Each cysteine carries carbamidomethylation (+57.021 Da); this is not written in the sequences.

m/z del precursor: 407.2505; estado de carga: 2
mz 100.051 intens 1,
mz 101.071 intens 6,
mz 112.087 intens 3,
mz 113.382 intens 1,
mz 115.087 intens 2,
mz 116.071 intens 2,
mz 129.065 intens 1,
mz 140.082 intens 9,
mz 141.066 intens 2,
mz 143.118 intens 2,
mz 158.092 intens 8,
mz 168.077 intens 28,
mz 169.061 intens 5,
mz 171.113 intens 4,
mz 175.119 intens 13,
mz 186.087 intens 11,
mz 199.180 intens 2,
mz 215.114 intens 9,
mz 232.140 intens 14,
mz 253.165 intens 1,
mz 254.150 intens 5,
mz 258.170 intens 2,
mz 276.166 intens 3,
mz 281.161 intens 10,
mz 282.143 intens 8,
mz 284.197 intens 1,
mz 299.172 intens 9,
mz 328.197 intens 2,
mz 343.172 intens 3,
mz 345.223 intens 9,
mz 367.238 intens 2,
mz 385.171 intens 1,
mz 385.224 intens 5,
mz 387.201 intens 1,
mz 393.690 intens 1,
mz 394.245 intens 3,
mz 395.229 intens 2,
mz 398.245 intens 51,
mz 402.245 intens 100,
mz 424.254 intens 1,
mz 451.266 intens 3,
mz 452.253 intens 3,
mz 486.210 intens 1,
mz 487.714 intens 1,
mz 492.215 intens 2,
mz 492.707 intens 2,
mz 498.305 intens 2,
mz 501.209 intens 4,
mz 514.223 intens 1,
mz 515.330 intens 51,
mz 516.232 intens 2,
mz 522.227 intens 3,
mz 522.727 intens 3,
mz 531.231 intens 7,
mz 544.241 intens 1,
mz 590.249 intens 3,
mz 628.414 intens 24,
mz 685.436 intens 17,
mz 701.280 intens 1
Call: QGLLGLGR
Certainty: 99%
Modified residues: none
Elemental formula: C35H64N12O10
Precursor mass error: -0.5 ppm
Residues the ladder does not order: none
Peak identities: 101.07 [a(1)], 112.09 [immonium R-NH3], 143.12 [GL-CO internal], 158.09 [a(2)], 168.08 [b(2)-H2O], 169.06 [b(2)-NH3], 171.11 [GL internal], 175.12 [y(1)], 186.09 [b(2)], 215.11 [y(2)-NH3], 232.14 [y(2)], 258.17 [y(5) 2+], 281.16 [b(3)-H2O], 282.14 [b(3)-NH3], 284.20 [GLL internal], 299.17 [b(3)], 328.20 [y(3)-NH3], 345.22 [y(3)], 385.22 [y(4)-NH3], 394.25 [b(4)-H2O], 395.23 [b(4)-NH3], 398.25 [precursor-H2O 2+], 402.25 [y(4)], 451.27 [b(5)-H2O], 452.25 [b(5)-NH3], 498.31 [y(5)-NH3], 515.33 [y(5)], 628.41 [y(6)], 685.44 [y(7)]

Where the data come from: Cleavage enzyme: trypsin. Instrument used: Q Exactive.